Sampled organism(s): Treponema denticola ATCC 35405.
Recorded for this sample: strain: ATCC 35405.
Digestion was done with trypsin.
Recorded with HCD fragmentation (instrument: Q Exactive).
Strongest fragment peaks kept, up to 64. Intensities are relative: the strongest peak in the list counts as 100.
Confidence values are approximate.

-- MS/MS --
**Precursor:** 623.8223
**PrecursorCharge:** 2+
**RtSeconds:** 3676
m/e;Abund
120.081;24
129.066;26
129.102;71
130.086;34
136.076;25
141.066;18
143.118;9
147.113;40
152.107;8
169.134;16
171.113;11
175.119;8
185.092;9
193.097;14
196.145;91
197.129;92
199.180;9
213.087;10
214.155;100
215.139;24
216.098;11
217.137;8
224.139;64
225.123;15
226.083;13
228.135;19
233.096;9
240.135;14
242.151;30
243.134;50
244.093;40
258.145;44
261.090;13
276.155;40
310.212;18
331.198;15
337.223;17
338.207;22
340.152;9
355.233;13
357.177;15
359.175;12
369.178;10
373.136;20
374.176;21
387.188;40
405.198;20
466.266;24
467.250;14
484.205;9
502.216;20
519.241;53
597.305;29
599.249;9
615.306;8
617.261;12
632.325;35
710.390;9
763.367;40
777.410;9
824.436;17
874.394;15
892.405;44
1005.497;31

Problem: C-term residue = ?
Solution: It is lysine (K).

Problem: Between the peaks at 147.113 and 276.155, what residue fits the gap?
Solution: Subtraction gives 129.042, which matches the residue mass of glutamate (E) (129.043).

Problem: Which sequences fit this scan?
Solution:
  QLIEMLNEEK | secure

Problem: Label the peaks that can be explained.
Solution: 129.102 y1-18, 130.086 y1-17, 147.113 y1, 214.155 a2, 215.139 int. IE-28, 216.098 int. NE-28, 224.139 b2-18, 225.123 b2-17, 226.083 int. NE-18, 228.135 int. LN, 233.096 int. EM-28, 242.151 b2, 243.134 int. IE, 244.093 int. NE, 258.145 y2-18, 261.090 int. EM, 276.155 y2, 337.223 b3-18, 338.207 b3-17, 355.233 b3, 357.177 int. LNE, 359.175 int. MLN, 373.136 int. NEE, 374.176 int. IEM, 387.188 y3-18, 405.198 y3, 466.266 b4-18, 467.250 b4-17, 502.216 y4-17, 519.241 y4, 597.305 b5-18, 632.325 y5, 710.390 b6-18, 763.367 y6, 824.436 b7-18, 874.394 y7-18, 892.405 y7, 1005.497 y8

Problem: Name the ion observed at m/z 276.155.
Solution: Peak at m/z 276.155, assigned y2: the last 2 residues (EK), charge 1+.

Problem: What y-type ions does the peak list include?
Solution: y1, y2, y3, y4, y5, y6, y7 and y8.